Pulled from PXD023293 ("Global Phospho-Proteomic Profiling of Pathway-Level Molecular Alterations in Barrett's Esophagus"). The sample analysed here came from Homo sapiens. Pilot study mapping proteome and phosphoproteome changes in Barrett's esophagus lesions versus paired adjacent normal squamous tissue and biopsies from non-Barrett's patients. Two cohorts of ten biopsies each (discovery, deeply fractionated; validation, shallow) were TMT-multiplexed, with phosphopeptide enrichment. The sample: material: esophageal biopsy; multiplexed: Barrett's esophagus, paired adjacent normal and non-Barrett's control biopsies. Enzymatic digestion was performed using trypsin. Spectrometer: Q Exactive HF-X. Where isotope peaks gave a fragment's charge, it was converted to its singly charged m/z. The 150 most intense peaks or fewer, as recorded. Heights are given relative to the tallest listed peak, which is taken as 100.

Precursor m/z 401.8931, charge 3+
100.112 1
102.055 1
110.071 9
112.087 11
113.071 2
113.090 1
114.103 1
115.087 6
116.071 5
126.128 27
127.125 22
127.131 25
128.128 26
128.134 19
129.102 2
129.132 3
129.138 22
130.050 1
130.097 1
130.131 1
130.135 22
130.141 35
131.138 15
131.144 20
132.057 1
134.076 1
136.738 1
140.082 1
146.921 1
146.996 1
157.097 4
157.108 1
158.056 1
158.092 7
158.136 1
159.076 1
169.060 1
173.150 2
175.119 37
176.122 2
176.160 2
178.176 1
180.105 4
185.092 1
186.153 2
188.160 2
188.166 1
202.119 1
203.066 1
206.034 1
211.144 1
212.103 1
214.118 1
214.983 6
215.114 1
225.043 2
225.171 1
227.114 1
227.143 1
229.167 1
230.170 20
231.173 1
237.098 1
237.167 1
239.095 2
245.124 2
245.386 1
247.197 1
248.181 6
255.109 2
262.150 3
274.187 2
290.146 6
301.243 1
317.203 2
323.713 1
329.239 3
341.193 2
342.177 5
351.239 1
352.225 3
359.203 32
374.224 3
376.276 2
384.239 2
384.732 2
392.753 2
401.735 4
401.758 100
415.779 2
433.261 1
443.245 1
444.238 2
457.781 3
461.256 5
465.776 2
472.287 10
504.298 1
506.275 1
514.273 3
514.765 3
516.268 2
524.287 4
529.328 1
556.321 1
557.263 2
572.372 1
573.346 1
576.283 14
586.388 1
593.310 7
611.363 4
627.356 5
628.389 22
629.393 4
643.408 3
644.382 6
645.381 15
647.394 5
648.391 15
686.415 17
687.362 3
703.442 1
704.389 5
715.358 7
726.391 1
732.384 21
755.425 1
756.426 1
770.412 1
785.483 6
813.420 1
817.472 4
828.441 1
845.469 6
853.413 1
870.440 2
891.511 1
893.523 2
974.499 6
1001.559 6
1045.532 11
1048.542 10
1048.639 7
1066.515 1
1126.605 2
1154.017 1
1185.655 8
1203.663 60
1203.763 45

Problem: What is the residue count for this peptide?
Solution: 9 amino acid residues.

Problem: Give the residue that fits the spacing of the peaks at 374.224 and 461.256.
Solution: With a residue mass of 87.032, serine (S) matches the gap of 87.032.

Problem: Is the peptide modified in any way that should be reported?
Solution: Yes. Modification list: a TMT 6/10/11-plex tag on the N-terminus.

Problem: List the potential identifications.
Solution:
1. [TMT6plex]-SGSDRLPSR (99%)

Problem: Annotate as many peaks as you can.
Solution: [(1203.663, "p"), (175.119, "y1"), (130.141, "tag reporter"), (359.203, "y3"), (126.128, "tag reporter"), (128.128, "tag reporter"), (127.131, "tag reporter"), (127.125, "tag reporter"), (129.138, "tag reporter"), (628.389, "y5"), (130.135, "tag reporter"), (732.384, "b5"), (131.144, "tag reporter"), (230.170, "tag ion"), (128.134, "tag reporter"), (131.138, "tag reporter"), (576.283, "b4"), (112.087, "imm(R-NH3)"), (472.287, "y4"), (158.092, "y1-NH3"), (715.358, "b5-NH3"), (845.469, "b6"), (461.256, "b3"), (342.177, "y3-NH3"), (704.389, "a5"), (611.363, "y5-NH3"), (180.105, "y3^2"), (817.472, "a6"), (629.393, "y5 iso1"), (374.224, "b2"), (262.150, "y2"), (129.132, "tag reporter"), (870.440, "y8-NH3"), (341.193, "y3-H2O"), (176.122, "y1 iso1"), (444.238, "y8^2"), (245.124, "y2-NH3"), (317.203, "b1"), (231.173, "tag ion iso1"), (433.261, "a3"), (443.245, "b3-H2O"), (828.441, "b6-NH3"), (506.275, "b8-H2O^2"), (157.108, "y1-H2O"), (813.420, "y7-NH3"), (726.391, "y6-NH3"), (130.131, "tag reporter"), (113.090, "imm(R-NH3) iso1")]

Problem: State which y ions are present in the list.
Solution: y1, y2, y3, y4, y5 and y8.